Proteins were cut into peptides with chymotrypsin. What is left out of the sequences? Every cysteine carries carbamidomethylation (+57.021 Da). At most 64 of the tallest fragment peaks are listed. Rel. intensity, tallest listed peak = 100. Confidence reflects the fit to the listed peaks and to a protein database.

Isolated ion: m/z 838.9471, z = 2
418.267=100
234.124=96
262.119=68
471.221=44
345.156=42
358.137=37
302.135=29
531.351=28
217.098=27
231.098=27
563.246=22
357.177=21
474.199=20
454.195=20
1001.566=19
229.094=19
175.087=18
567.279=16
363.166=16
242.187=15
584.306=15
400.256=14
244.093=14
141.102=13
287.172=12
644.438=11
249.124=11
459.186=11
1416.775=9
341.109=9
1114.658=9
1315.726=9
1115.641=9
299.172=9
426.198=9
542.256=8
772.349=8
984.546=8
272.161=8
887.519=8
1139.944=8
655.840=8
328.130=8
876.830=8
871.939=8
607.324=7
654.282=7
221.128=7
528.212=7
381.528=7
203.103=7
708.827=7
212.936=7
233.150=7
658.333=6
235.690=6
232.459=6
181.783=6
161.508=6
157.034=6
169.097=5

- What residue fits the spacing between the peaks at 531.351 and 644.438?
  The gap comes to 113.087. The residue that fits is leucine or isoleucine (L/I), residue mass 113.084.

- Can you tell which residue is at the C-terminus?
  Leucine or isoleucine, i.e. L/I.

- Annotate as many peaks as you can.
  y2 = 233.15, y4 = 418.27, y5 = 531.35, y6 = 644.44, y8 = 887.52, y9 = 1001.57, y10 = 1114.66, b2 = 262.12, b3 = 363.17, b5 = 563.25, y3-H2O = 272.16, y4-H2O = 400.26, y9-NH3 = 984.55, b3-H2O = 345.16, b4-H2O = 474.20, a2 = 234.12, int(TE-CO) = 203.10, int(FT-CO) = 221.13, int(NN) = 229.09, int(TE) = 231.10, int(IK) = 242.19, int(NE) = 244.09, int(FT) = 249.12, int(KGT) = 287.17, int(AIN) = 299.17, int(TEA) = 302.14, int(NEL) = 357.18, int(NNE) = 358.14, int(INNE) = 471.22

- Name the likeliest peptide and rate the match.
  NFTEAINNELIKGTL (confidence 99%)

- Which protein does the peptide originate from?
  SRP54-type proteins GTP-binding domain-containing protein (CELE_F38A1.8, G4RYA5), residues 24 to 38.

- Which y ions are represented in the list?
  y2, y4, y5, y6, y8, y9 and y10.

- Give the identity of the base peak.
  For m/z 418.267, the assignment is y4: the last 4 residues (KGTL), charge 1+.